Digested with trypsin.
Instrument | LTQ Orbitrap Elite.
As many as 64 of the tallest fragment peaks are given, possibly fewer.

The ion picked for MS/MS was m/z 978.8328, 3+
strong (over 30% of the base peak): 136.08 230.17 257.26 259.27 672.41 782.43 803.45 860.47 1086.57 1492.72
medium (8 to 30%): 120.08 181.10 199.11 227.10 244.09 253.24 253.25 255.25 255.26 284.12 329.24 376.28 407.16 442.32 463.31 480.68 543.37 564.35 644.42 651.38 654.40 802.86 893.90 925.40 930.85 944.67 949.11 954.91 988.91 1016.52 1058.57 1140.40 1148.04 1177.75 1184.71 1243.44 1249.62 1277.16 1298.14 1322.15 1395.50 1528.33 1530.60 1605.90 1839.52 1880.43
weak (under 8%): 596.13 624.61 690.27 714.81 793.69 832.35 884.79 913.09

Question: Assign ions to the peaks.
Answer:
120.08	F immonium
136.08	Y immonium
199.11	int(PE-CO)
227.10	int(PE)
230.17	intact tag
244.09	int(QD)
284.12	int(GPE)
329.24	b1
376.28	y1
407.16	int(YQD)
442.32	b2
463.31	y2
543.37	b3
564.35	y3
644.42	a4
651.38	y4
654.40	b4-H2O
672.41	b4
782.43	y5
803.45	b5
860.47	b6
1016.52	y7
1058.57	a8
1086.57	b8
1492.72	b11

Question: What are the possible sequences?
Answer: {"(+229.16)-VLTEMGPEYQDIELASFMSTSK(+229.16)": "99%"}

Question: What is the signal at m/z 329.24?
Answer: Peak at m/z 329.24, assigned b1: the first residue (V), charge 1+.